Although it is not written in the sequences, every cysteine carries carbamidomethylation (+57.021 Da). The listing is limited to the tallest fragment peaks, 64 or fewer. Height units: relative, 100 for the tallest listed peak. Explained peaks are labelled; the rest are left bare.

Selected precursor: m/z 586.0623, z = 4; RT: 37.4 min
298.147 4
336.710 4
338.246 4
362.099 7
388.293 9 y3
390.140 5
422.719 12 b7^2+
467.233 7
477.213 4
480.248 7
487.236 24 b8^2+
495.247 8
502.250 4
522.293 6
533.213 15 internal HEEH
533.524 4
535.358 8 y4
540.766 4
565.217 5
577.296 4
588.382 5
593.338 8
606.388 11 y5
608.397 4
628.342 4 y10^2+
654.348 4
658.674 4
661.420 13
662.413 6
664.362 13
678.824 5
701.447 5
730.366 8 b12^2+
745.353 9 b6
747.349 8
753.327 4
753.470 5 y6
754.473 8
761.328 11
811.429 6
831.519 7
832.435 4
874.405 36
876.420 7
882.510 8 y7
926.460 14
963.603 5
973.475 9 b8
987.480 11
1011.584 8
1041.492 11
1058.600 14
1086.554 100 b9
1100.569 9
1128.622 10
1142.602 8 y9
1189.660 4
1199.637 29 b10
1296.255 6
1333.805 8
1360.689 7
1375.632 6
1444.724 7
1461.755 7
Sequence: VLHEEHVELLMEEFAFLKK (confidence 0.99)
Mods: none | Calculated mass: 2340.2188 Da | Precursor mass error: +0.6 ppm | Bonds covered: 10 of 18 | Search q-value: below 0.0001 | Observed mass: 2340.220 Da | Order taken from the database: V1-H6, M11-E12, L17-K19

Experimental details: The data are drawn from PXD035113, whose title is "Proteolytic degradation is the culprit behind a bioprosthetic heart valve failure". The biological material was derived from Homo sapiens. Digest: trypsin. Recorded on maXis.